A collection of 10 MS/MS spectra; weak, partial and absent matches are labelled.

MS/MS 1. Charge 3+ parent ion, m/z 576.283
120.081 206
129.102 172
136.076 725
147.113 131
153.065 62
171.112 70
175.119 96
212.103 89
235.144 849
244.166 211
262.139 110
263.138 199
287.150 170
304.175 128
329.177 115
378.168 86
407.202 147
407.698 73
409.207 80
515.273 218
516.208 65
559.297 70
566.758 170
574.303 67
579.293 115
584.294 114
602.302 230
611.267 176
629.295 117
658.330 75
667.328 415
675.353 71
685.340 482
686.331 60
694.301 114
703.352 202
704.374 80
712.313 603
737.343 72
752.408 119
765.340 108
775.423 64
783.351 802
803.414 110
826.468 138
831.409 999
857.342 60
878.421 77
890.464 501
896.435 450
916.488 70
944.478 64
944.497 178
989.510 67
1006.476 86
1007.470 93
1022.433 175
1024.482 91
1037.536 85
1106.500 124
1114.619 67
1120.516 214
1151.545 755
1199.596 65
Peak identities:
120.08	Imm-F
129.10	y1-18
147.11	y1
212.10	internal-PN
262.14	y2
287.15	b2-17
304.18	b2
407.20	b7-18^2
407.70	b7-17^2
409.21	y3
515.27	b4
584.29	b5-18
602.30	b5
611.27	y5
675.35	a6
685.34	b6-18
686.33	b6-17
694.30	y6-18
703.35	b6
712.31	y6
765.34	y7-18
783.35	y7
803.41	a7
831.41	b7
878.42	y8-18
896.44	y8
944.50	b8
1006.48	y9-18
1007.47	y9-17
Sequences that fit:
- FRPNSTQLATSS[Formyl]FDK	45%
- FRPNSTQLATS[Formyl]SFDK	45%
Too few site-determining ions to place the modification firmly.

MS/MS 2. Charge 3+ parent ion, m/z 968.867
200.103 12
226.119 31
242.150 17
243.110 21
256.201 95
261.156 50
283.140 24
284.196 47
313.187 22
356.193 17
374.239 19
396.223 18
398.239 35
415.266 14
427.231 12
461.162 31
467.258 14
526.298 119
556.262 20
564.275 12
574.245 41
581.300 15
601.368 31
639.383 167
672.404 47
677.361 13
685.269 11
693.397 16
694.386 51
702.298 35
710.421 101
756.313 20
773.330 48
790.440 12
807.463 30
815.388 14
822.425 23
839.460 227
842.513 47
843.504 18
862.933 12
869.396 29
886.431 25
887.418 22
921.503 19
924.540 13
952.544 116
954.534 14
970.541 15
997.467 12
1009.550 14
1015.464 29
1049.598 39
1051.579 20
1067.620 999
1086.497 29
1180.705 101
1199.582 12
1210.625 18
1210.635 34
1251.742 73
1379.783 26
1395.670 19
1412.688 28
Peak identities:
200.10	internal-QA
226.12	internal-PQ
242.15	internal-QL
243.11	internal-NQ
256.20	a2
261.16	y2
283.14	internal-PQG
284.20	b2
313.19	internal-QLA
356.19	internal-LNQ
374.24	y3
396.22	internal-LPQG
398.24	b3
427.23	internal-NQLA
467.26	internal-PQGLA
526.30	b4
581.30	internal-PQGLAN
601.37	y5
639.38	b5
672.40	y6
693.40	b6-17
710.42	b6
839.46	b7
842.51	y8
952.54	b8
1067.62	y10
1180.71	y11
1210.64	b11
1251.74	y12
1395.67	b13-17
1412.69	b13
Sequences that fit:
- [Carbamidomethyl]-LLNQLAEIGNSSDLQALPQGLANLLNK	70%

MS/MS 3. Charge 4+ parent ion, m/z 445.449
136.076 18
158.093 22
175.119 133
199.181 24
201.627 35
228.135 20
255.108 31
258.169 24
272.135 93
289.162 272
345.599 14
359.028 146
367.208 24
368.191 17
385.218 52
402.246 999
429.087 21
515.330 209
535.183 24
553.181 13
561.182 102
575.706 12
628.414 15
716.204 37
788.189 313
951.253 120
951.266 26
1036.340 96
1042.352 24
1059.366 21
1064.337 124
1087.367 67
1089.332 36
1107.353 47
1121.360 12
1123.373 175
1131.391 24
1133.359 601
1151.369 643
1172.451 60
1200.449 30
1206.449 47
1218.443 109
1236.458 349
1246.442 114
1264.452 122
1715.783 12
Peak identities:
136.08	Imm-Y
158.09	y1-17
175.12	y1
201.63	y3^2
228.14	internal-LN
258.17	y4^2
272.14	y2-17
289.16	y2
385.22	y3-17
402.25	y3
515.33	y4
628.41	y5
788.19	b6
951.25	b7
1036.34	a8
1064.34	b8
1087.37	b9-64
1123.37	a9
1133.36	b9-18
1151.37	b9
1200.45	b10-64
1236.46	a10
1246.44	b10-18
1264.45	b10
Sequences that fit:
- M[Oxidation]PC[Carbamidomethyl]TEDYLSLILNR with a calcium ion in place of two protons (+37.947 Da); the site is not settled	85%
Protein match: Albumin (ALB, P02769); Organism: Bos taurus

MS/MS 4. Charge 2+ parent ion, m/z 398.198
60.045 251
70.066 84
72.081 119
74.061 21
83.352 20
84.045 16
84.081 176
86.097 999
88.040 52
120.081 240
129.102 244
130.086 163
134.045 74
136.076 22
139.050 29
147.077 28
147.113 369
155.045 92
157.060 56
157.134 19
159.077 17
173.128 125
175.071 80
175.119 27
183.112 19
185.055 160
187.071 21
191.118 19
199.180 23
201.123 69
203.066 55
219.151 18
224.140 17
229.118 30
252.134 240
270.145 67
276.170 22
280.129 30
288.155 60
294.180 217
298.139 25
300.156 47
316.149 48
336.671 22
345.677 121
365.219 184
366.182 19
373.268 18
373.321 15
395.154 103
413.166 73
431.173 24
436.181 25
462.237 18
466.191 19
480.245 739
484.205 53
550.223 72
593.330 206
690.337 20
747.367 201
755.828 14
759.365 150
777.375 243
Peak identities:
60.05	a1
84.08	Imm-K-17
86.10	Imm-L/I
88.04	Imm-D
120.08	Imm-F
129.10	y1-18
130.09	y1-17
147.11	y1
159.08	internal-DA-28
175.07	a2
185.06	b2-18
187.07	internal-DA
201.12	internal-S[Formyl]L-28
203.07	b2
229.12	internal-S[Formyl]L
276.17	y2-18
288.16	a3
294.18	y2
298.14	b3-18
300.16	internal-LDA
316.15	b3
345.68	y6-18^2
365.22	y3
413.17	b4-18
431.17	b4
462.24	y4-18
480.25	y4
484.21	b5-18
593.33	y5
690.34	y6-18
Sequences that fit:
- SS[Formyl]LDAFK	45%
- [Formyl]-SSLDAFK	30%
- S[Formyl]SLDAFK	15%
Too few site-determining ions to place the modification firmly.
Protein match: ADP,ATP carrier protein 1, mitochondrial (AAC1, P31167); Organism: Arabidopsis thaliana

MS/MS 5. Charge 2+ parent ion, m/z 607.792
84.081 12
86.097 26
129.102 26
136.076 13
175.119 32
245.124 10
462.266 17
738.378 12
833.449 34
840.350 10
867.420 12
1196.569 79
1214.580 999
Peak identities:
86.10	Imm-L/I
136.08	Imm-Y
175.12	y1
245.12	y2-17
462.27	y4
738.38	y6
840.35	b6
867.42	y7
1214.58	precursor
Sequences that fit:
- [Formyl]-YREFESISR	35%

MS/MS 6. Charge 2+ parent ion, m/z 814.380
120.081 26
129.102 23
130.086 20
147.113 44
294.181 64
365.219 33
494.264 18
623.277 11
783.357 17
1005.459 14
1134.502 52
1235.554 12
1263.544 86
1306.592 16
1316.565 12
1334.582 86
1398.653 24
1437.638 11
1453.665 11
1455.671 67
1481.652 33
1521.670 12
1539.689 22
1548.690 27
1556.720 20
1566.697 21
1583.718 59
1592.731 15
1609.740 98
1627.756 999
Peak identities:
120.08	Imm-F
129.10	y1-18
130.09	y1-17
147.11	y1
294.18	y2
365.22	y3
494.26	y4
1134.50	b12
1235.55	a13
1263.54	b13
1306.59	a14
1316.57	b14-18
1334.58	b14
1398.65	y13
1453.67	a15
1455.67	y14
1481.65	b15
1539.69	y15-17
1556.72	y15
1627.76	precursor
Sequences that fit:
- ATGPNGEALTAEEAFK, carrying a sodium ion in place of a proton (+21.982 Da) at an undetermined site	40%

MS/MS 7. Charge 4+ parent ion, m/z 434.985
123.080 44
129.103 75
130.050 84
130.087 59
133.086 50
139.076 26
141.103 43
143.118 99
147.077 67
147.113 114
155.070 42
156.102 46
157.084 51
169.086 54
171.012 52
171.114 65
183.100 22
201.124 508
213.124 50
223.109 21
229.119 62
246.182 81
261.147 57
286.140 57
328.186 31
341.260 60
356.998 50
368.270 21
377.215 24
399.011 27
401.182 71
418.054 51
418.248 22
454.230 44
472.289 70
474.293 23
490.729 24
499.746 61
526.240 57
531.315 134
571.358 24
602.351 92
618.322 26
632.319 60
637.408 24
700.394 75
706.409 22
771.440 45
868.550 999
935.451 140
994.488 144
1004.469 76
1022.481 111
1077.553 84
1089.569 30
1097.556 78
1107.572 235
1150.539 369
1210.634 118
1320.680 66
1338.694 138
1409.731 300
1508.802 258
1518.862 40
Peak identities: none made
Sequences that fit: none found

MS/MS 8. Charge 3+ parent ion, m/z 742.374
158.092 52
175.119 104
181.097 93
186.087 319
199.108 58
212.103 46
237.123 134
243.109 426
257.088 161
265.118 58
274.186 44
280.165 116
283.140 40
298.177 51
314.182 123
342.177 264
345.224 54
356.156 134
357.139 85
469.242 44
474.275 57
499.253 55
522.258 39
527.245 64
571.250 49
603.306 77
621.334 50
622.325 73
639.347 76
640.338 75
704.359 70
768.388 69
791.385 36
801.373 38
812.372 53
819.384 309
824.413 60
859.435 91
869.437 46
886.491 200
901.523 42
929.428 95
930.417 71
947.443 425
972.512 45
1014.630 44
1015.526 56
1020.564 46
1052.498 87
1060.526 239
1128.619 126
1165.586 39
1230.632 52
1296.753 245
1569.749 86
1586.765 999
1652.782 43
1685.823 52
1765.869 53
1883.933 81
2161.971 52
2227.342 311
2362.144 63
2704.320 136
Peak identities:
158.09	a2
175.12	y1
181.10	internal-PT-18
186.09	b2
199.11	internal-PT
243.11	b3
274.19	y2
280.17	internal-VPT-18
298.18	internal-VPT
314.18	a4
342.18	b4
345.22	y3
357.14	internal-PGSD
527.25	internal-PGSDGL
603.31	y5
621.33	b7-18
622.33	b7-17
639.35	b7
704.36	y6
801.37	y7-18
819.38	y7
929.43	y8-18
930.42	y8-17
947.44	y8
1052.50	b12
1060.53	y9
1165.59	b13
1230.63	y11
1569.75	y15-17
1586.77	y15
1685.82	y16
1883.93	y18
Sequences that fit:
- NAGVPTVPGSDGLLQS[Formyl]TEEAVR	90%
Modifications: formylation on S16; Molecular formula: C93H153N27O36; Share of listed intensity explained: 64%; Bond coverage: 15 of 21

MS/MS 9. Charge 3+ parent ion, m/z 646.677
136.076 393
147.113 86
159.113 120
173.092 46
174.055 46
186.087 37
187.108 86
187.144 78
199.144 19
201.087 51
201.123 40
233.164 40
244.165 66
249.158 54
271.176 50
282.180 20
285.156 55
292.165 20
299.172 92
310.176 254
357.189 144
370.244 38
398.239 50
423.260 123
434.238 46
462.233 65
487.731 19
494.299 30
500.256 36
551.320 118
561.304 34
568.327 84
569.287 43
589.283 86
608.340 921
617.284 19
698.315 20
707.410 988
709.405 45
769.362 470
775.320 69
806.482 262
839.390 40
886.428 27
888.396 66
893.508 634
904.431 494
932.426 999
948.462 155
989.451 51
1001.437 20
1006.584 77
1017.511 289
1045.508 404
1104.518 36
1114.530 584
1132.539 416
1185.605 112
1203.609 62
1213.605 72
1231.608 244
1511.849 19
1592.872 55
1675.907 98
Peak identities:
136.08	Imm-Y
147.11	y1
159.11	internal-SV-28
173.09	a2
186.09	internal-GGA
187.11	internal-SV
199.14	internal-VV
201.09	b2
201.12	internal-LS
285.16	internal-VGGA
292.17	y2-18
299.17	internal-GGAL
310.18	y2
357.19	b3
423.26	y3
494.30	y4
551.32	y5
569.29	internal-RPPW[Dioxidation]
608.34	y6
707.41	y7
769.36	b6
806.48	y8
893.51	y9
904.43	a7
932.43	b7
1006.58	y10
1017.51	a8
1045.51	b8
1114.53	b9-18
1132.54	b9
1203.61	a10
1213.61	b10-18
1231.61	b10
Sequences that fit:
- AERPPW[Dioxidation]YLSVVGGALYK	85%
Modifications: dioxidation on W6; Molecular formula: C91H136N22O25; Share of listed intensity explained: 84%; Bond coverage: 13 of 16

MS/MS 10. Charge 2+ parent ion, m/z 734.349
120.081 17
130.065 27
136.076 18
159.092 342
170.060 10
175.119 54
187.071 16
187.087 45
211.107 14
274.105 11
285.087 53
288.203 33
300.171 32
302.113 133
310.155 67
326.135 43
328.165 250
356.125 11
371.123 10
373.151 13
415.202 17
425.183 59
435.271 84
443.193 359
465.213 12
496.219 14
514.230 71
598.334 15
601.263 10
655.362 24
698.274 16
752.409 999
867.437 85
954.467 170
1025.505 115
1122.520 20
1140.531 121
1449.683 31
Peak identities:
120.08	Imm-F
136.08	Imm-Y
159.09	Imm-W
175.12	y1
187.07	internal-DA
274.11	internal-DAS
288.20	y2
300.17	a2
302.11	internal-WD
310.16	b2-18
328.17	b2
373.15	internal-WDA
415.20	a3
425.18	b3-18
435.27	y3
443.19	b3
465.21	internal-PGYF
496.22	b4-18
514.23	b4
598.33	y4
601.26	b5
655.36	y5
698.27	b6-18
752.41	y6
867.44	y7
954.47	y8
1025.51	y9
1122.52	y10-18
1140.53	y10
Sequences that fit:
- [Formyl]-IWDASDPGYFLR	75%

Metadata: Sample from Arabidopsis thaliana. Protease for the digest: trypsin. Acquisition was done on Q Exactive HF. Note that fragments of known charge are reported as if singly charged.